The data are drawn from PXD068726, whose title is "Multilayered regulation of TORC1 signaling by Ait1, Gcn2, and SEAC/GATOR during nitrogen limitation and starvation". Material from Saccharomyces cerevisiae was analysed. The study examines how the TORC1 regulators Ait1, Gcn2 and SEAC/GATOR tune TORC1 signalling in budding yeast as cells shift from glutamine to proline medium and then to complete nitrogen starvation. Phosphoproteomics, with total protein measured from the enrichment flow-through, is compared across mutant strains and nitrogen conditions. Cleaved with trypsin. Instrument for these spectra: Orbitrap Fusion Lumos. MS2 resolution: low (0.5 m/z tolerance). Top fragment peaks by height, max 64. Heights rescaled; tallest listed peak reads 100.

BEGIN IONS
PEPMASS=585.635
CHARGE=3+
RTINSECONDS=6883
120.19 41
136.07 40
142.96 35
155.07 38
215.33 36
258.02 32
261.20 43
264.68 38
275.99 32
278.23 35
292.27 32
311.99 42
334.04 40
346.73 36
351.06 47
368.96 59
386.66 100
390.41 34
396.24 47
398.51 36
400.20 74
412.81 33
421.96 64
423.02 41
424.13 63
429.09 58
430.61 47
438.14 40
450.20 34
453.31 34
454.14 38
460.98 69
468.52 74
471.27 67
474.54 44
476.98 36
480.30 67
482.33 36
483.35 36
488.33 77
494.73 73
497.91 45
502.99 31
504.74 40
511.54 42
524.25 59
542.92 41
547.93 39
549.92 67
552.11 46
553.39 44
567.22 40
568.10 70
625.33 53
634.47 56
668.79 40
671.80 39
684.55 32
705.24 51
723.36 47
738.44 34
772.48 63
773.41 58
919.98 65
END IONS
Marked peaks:
261.20: y(2)
772.48: y(7)
723.36: b(7)
553.39: precursor-H3PO4+++
120.19: imm(F)
Candidates:
1. RGLS[+79.9663]GTAIFGFLGHNK (good)
2. RGLSGT[+79.9663]AIFGFLGHNK (speculative)
The site of the modification is ambiguous.
PTMs: phosphorylation on S4
Explained intensity: 8%
Cleavages seen: 3 of 15
Protein match: Metallothionein expression activator (ACE2, P21192)
Position in protein: 119-134